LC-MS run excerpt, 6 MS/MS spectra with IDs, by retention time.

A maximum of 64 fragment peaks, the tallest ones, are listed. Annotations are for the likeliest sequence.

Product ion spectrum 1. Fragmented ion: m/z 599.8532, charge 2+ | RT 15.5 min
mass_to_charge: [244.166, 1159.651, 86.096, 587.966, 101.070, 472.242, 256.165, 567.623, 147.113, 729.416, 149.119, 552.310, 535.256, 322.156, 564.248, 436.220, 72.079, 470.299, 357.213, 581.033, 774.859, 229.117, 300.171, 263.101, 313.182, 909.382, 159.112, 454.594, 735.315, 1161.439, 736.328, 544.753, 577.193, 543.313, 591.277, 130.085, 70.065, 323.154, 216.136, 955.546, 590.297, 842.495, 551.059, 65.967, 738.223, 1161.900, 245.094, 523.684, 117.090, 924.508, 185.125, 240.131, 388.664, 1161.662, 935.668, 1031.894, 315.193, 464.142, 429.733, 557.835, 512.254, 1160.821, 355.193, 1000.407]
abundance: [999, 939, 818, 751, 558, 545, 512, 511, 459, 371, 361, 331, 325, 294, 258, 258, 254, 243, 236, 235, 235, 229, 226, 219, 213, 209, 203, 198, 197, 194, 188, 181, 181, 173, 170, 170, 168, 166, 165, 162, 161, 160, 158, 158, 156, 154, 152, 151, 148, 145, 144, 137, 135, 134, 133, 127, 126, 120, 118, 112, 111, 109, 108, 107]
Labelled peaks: y1 +K = 147.113 | y2 +P = 244.166 | y6 = 729.416 | y7 +L = 842.495 | y10 2+ +GSV = 543.313 | b4 = 357.213 | b5 +L = 470.299 | b9 = 955.546 | y1-NH3 = 130.085 | Imm-P = 70.065 | Imm-V = 72.079 | Imm-L/I = 86.096
Peptide: LGSVLLKDEPK [98%]
Measured neutral mass: 1197.692 Da

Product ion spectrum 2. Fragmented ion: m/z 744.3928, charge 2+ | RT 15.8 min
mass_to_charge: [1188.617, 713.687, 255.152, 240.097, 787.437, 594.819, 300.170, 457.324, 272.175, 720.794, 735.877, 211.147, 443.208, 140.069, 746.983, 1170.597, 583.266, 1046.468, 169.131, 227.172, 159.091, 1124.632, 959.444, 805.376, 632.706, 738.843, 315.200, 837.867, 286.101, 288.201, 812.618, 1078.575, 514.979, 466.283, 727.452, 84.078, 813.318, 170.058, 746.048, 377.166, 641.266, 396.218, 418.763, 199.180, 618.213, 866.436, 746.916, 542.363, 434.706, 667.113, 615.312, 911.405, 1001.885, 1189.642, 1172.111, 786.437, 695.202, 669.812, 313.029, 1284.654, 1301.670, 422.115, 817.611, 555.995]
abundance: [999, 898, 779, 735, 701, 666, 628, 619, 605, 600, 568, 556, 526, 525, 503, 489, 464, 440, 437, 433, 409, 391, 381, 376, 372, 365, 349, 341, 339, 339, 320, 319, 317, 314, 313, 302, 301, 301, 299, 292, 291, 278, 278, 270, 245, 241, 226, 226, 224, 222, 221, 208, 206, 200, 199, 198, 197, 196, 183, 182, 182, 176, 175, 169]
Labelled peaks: y3 +PAK = 315.200 | y5 +VK = 542.363 | y7 +ED = 786.437 | y11 = 1188.617 | y11 2+ = 594.819 | y12 +L = 1301.670 | b2 +WL = 300.170 | y11-H2O = 1170.597 | y12-NH3 = 1284.654 | a2 = 272.175 | precursor-NH3 2+ = 735.877 | Imm-W = 159.091
Peptide: WLSSEVEDVKPAK [90%]
Measured neutral mass: 1486.771 Da

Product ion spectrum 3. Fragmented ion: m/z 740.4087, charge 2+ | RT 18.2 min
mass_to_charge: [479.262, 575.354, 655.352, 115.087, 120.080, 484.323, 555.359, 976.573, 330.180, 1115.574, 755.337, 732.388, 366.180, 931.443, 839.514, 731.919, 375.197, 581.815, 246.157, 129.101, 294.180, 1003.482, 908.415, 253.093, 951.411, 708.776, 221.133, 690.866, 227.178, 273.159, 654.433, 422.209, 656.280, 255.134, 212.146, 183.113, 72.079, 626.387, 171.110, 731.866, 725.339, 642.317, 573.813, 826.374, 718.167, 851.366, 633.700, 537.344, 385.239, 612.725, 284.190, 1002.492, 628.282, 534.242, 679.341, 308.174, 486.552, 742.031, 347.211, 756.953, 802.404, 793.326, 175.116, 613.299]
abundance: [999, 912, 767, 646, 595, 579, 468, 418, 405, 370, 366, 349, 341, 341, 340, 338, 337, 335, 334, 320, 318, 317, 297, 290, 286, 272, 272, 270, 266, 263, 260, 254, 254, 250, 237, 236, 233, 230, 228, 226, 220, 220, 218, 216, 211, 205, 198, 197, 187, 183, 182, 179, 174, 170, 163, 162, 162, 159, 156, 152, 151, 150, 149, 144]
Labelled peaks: y1 +R = 175.116 | y4 +PLV = 484.323 | y5 +A = 555.359 | y6 +V = 654.433 | y8 +NA = 839.514 | y9 +H = 976.573 | y11 2+ +GE = 581.815 | y12 2+ +F = 655.352 | y13 2+ +A = 690.866 | b2 +VA = 171.110 | b4 +FG = 375.197 | b7 +EHN = 755.337 | b8 +A = 826.374 | b9-NH3 = 908.415 | internal-HNAV = 422.209 | Imm-V = 72.079 | Imm-F = 120.080
Peptide: VAFGEHNAVAPLVR [99%]
Measured neutral mass: 1478.803 Da

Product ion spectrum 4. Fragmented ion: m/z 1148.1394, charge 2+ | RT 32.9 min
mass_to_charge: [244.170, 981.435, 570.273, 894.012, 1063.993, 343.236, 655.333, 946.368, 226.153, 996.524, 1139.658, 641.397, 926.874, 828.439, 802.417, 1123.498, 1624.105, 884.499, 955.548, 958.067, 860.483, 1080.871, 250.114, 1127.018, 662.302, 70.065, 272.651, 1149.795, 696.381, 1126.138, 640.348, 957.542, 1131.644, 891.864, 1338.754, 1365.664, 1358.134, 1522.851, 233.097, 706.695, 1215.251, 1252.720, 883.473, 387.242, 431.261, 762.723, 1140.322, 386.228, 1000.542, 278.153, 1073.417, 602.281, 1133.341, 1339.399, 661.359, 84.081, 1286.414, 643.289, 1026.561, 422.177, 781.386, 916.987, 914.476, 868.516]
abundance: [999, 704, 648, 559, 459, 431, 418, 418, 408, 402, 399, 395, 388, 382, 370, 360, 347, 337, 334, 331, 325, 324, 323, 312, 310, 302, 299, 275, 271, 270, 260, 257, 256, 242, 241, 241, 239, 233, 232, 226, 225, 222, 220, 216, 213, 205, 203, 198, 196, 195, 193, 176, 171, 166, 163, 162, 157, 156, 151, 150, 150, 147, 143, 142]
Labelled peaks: y2 +PK = 244.170 | y6 = 641.397 | y8 +QV = 868.516 | y9 +S = 955.548 | y12 +VHF = 1338.754 | y14 +LA = 1522.851 | y16 2+ +DQ = 883.473 | b4 = 431.261 | b9 = 957.542 | b19 2+ = 1026.561 | y2-H2O = 226.153 | y12-NH3 2+ = 661.359 | y13-H2O 2+ = 696.381 | Imm-P = 70.065 | Imm-K-NH3 = 84.081
Peptide: LIGFVDQLAVHFSQVGNLIPK [90%]
Measured neutral mass: 2294.264 Da

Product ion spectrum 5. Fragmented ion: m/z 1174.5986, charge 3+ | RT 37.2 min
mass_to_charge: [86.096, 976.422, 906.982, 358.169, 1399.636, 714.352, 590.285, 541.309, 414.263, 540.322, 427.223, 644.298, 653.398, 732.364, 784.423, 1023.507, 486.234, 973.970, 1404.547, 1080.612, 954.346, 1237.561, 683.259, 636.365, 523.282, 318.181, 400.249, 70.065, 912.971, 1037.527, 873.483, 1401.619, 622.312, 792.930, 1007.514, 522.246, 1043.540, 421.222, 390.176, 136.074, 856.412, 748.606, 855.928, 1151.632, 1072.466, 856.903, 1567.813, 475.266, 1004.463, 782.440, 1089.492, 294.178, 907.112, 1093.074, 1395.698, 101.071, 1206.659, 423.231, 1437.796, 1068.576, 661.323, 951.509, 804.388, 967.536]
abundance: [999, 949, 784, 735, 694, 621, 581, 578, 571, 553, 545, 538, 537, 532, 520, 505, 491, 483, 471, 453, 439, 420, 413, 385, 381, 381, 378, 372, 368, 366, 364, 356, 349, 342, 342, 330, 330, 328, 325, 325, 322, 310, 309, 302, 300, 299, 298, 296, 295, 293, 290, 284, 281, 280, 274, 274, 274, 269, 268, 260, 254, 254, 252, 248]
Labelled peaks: y7 = 804.388 | y9 +GD = 976.422 | y10 +L = 1089.492 | y12 +YF = 1399.636 | y15 2+ +PTL = 855.928 | b5 = 540.322 | b6 +L = 653.398 | b8 +QW = 967.536 | b9 +I = 1080.612 | b13 = 1437.796 | y10-NH3 = 1072.466 | b4-H2O = 423.231 | b5-NH3 = 523.282 | b6-NH3 = 636.365 | b14-NH3 = 1567.813 | a1 = 101.071 | internal-FLG = 318.181 | internal-AASQ = 358.169 | internal-QFN = 390.176 | internal-LQWI = 541.309 | Imm-P = 70.065 | Imm-L/I = 86.096 | Imm-Y = 136.074
Peptide: QLQAVLQWIAASQFNIPTLYFLGDDDGQLEK [90%]
Measured neutral mass: 3520.774 Da

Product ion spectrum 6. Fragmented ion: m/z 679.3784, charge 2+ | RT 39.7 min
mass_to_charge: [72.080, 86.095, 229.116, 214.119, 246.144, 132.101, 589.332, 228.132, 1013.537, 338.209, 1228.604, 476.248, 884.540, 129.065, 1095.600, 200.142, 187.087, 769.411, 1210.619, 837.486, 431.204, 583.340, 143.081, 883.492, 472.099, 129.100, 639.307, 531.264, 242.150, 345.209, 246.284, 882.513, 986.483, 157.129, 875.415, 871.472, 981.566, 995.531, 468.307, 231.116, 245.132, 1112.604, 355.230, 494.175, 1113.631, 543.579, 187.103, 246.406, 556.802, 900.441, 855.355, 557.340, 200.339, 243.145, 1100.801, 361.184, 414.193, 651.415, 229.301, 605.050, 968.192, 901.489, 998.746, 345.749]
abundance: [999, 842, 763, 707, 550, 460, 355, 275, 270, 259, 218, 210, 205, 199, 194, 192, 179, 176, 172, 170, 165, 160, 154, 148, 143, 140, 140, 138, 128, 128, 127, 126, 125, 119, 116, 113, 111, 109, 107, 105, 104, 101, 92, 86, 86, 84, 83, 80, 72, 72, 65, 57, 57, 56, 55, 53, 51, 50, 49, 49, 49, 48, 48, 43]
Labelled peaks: y1 +L = 132.101 | y2 +N = 246.144 | y3 +V = 345.209 | y4 +M = 476.248 | y5 +L = 589.332 | b2 +LQ = 242.150 | b3 +L = 355.230 | b4 +L = 468.307 | b5 +D = 583.340 | b6 +W = 769.411 | b8 +LM = 1013.537 | b9 +V = 1112.604 | y2-H2O = 228.132 | y2-NH3 = 229.116 | y8-NH3 = 986.483 | b3-NH3 = 338.209 | b8-H2O = 995.531 | internal-MV = 231.116 | internal-WLM = 431.204 | Imm-V = 72.080 | Imm-L/I = 86.095
Peptide: LQLLDWLMVNL [99%]
Measured neutral mass: 1356.742 Da

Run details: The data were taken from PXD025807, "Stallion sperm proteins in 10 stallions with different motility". Origin (species): Equus caballus. Recorded for this sample: material: spermatozoa; method: reversed-phase UHPLC, positive ESI, Q-TOF, auto MS/MS, label-free. Proteins were proteolysed with trypsin. The spectra were recorded with CID fragmentation.